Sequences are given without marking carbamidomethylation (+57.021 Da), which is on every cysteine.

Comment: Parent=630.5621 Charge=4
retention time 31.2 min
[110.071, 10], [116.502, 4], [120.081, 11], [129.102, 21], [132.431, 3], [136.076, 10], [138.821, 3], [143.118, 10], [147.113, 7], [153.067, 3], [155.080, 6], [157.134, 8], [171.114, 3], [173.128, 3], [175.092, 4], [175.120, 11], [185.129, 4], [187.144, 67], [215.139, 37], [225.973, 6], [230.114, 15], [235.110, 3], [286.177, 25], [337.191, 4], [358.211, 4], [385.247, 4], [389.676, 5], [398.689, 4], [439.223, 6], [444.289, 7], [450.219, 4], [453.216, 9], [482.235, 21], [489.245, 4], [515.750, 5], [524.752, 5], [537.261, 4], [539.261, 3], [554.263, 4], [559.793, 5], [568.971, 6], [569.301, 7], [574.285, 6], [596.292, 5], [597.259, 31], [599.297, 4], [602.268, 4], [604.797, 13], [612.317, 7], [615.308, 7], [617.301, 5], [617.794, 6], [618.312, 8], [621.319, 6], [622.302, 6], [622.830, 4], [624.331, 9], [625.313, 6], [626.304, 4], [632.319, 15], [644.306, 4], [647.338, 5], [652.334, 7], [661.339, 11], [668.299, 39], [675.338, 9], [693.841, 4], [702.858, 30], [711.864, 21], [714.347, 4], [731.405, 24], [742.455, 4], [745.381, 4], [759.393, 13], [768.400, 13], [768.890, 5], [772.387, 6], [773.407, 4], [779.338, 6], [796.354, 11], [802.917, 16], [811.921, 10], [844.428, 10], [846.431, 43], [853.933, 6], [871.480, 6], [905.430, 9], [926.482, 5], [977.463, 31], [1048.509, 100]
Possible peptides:
#1 GLSNHFQVSHTITLSTQADSGYR (99%)
PTMs: none | Formula: C108H167N33O37 | Precursor mass error: -0.3 ppm | Explained intensity: 34% | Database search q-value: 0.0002 | Neutral mass: 2518.219 Da | Stretches of unproven order: G1-L2, S3-H10, S20-Y22
Interpreted peaks:
110.071 imm H
120.081 imm F
136.076 imm Y
143.118 a2
171.114 b2
175.120 y1
389.676 y7-H2O^2
398.689 y7^2
482.235 y4
554.263 b10^2
596.292 b11-NH3^2
597.259 y5
604.797 b11^2
626.304 precursor-NH3^4
647.338 y12-H2O^2
652.334 b12-H2O^2
661.339 b12^2
668.299 y6
702.858 b13-H2O^2
711.864 b13^2
759.393 b14-H2O^2
768.400 b14^2
779.338 y7-NH3
796.354 y7
802.917 b15-H2O^2
811.921 b15^2
853.933 b16-NH3^2
926.482 b17^2

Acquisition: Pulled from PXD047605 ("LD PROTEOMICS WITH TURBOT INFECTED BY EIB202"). This one is from Scophthalmus maximus. Conditions of this sample: material: liver lipid droplets; time: 48 hours post-injection; treatment: PBS injection (control). The proteins were cleaved with trypsin. Run on Q Exactive HF, fragmented with HCD.